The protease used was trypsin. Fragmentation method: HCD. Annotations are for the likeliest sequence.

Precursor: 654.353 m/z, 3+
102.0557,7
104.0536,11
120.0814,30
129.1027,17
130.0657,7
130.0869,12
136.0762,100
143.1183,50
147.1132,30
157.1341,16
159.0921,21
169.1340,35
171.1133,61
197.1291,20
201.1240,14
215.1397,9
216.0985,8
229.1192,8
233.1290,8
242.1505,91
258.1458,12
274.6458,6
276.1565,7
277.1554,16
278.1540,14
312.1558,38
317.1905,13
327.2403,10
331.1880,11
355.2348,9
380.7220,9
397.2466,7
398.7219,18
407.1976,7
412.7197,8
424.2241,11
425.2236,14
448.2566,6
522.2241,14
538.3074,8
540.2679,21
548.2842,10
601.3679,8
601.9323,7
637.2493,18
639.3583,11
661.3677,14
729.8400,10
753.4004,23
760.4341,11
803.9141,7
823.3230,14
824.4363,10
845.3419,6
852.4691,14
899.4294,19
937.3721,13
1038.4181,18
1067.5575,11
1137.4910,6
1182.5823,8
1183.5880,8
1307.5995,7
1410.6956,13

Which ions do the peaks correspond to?
y1 147.1132; y2 278.1540; y3 425.2236; y4 538.3074; y5 639.3583; y6 753.4004; y7 852.4691; y9 1067.5575; y10 1182.5823; y12 1410.6956; y14^2 803.9141; b2 171.1133; b3 242.1505; b4 355.2348; y1-H2O 129.1027; y1-NH3 130.0869; a2 143.1183; a4 327.2403; internal-PVD 312.1558; internal-PVDLD 540.2679; imm(M) 104.0536; imm(F) 120.0814; y10 isotope 1183.5880

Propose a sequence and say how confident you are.
GIAIPVDLDSQVNTLFMK
Match confidence: 0.99

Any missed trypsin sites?
There are none.

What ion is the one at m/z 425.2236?
m/z 425.2236 is y3: the last 3 residues (FMK), charge 1+.

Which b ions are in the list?
b2, b3 and b4.

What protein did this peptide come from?
Inositol 1,4,5-trisphosphate-gated calcium channel ITPR2 (ITPR2, Q14571), residues 1548 to 1565.